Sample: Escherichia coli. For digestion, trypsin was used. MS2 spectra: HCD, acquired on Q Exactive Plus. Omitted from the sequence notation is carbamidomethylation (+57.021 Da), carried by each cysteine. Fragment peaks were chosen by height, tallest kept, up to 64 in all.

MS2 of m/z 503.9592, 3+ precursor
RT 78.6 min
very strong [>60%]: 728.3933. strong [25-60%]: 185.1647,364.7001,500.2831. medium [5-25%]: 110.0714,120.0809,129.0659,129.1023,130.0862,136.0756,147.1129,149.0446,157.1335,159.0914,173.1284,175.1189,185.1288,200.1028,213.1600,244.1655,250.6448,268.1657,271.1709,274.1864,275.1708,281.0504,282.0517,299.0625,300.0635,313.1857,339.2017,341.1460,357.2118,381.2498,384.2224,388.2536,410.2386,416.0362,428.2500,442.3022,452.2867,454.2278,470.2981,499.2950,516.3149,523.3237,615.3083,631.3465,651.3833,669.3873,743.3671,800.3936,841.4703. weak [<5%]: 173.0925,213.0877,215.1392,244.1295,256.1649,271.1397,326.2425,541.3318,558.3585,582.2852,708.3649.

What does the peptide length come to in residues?
Length: 15 residues.

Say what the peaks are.
147.1129 = y1+, 275.1708 = y3+, 388.2536 = y4+, 516.3149 = y5+, 631.3465 = y6+, 728.3933 = y7+, 364.7001 = y7++, 841.4703 = y8+, 185.1288 = b2+, 256.1649 = b3+, 357.2118 = b4+, 470.2981 = b5+, 541.3318 = b6+, 669.3873 = b7+, 129.1023 = y1-H2O+, 130.0862 = y1-NH3+, 499.2950 = y5-NH3+, 339.2017 = b4-H2O+, 452.2867 = b5-H2O+, 523.3237 = b6-H2O+, 651.3833 = b7-H2O+, 157.1335 = a2+, 442.3022 = a5+, 129.0659 = internal-GA, 173.0925 = internal-AT, 200.1028 = internal-AQ, 213.0877 = internal-PD, 215.1392 = internal-TI, 244.1295 = internal-AAT, 313.1857 = internal-IAQ, 341.1460 = internal-PDQ, 410.2386 = internal-AQLP, 454.2278 = internal-QLPD, 582.2852 = internal-PDQIGA

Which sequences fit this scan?
LAATIAQLPDQIGAK
Estimated confidence: very strong, 99%